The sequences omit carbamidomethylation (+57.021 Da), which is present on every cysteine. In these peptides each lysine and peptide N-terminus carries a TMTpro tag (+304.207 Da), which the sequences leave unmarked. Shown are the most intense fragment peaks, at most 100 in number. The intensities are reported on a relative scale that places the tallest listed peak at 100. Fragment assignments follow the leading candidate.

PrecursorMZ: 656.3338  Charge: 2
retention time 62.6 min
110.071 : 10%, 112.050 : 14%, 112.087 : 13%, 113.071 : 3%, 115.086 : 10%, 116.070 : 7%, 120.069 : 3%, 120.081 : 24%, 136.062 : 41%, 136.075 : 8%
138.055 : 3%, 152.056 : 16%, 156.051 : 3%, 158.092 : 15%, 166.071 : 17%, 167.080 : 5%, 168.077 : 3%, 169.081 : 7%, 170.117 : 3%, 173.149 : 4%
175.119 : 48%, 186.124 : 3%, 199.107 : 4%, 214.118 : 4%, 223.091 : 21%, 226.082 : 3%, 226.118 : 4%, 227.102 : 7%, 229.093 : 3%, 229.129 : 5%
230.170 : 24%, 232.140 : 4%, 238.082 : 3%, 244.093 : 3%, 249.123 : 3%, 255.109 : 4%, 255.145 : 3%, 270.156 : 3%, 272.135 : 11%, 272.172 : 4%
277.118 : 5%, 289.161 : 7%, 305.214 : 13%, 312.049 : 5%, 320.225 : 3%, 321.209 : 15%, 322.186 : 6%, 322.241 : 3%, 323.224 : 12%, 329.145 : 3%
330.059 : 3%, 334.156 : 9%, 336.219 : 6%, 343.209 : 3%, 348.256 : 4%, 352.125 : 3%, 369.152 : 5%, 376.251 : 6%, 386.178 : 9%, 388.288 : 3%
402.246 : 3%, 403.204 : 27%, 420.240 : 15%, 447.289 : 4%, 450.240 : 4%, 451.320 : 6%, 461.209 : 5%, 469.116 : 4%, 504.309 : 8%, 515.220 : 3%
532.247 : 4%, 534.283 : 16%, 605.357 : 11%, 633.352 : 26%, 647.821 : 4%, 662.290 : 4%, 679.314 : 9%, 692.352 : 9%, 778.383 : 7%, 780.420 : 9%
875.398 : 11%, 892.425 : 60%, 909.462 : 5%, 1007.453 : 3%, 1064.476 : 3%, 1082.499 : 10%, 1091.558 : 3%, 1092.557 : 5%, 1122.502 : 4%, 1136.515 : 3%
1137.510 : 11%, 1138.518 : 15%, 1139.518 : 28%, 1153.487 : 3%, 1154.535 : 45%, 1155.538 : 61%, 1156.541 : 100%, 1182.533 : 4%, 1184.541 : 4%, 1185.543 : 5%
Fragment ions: 112.087 imm(R-NH3), 120.081 imm(F), 158.092 y1-NH3, 175.119 y1, 272.135 y2-NH3, 289.161 y2, 305.214 intact tag, 386.178 y3-NH3, 403.204 y3, 420.240 b1, 515.220 y4-NH3, 532.247 y4, 534.283 b2, 605.357 a3, 633.352 b3, 647.821 p-NH3^2, 662.290 y5-NH3, 679.314 y5, 778.383 y6, 780.420 b4, 875.398 y7-NH3, 892.425 y7, 909.462 b5
Call: DNVFENNR (prob. 99%)
PTMs: only the fixed ones; Matched intensity: 33%; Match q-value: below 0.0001; Protein's organism: Homo sapiens; Observed mass: 1310.653 Da; Order taken from the database: none

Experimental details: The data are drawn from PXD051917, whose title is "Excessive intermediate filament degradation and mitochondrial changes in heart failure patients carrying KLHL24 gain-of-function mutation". Sample from Homo sapiens. Protein digestion was performed with trypsin. Recorded with HCD fragmentation (instrument: Orbitrap Exploris 480).